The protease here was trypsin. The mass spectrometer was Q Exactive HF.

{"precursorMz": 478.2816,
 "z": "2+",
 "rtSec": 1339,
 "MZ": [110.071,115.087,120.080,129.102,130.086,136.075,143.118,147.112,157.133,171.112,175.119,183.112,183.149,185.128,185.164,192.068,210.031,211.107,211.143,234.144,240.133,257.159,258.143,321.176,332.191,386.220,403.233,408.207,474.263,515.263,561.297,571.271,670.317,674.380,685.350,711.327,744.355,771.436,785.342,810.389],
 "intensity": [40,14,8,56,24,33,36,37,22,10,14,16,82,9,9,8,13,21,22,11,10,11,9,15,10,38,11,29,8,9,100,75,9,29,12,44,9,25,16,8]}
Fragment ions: y1 +K = 147.112 | y3 +GQ = 332.191 | y4 +A = 403.233 | y5 +A = 474.263 | y6 +S = 561.297 | y7 +I = 674.380 | y8 +P = 771.436 | y8^2 = 386.220 | b2 +LA = 185.128 | y1-H2O = 129.102 | y1-NH3 = 130.086 | y2-H2O = 257.159 | y2-NH3 = 258.143 | a2 = 157.133
Interpretation: LAPISAAGQK (confidence 99%)
PTMs: none
Theoretical neutral mass: 954.5498 Da
Bonds covered: 7 of 9
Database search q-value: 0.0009
Precursor neutral mass: 954.549 Da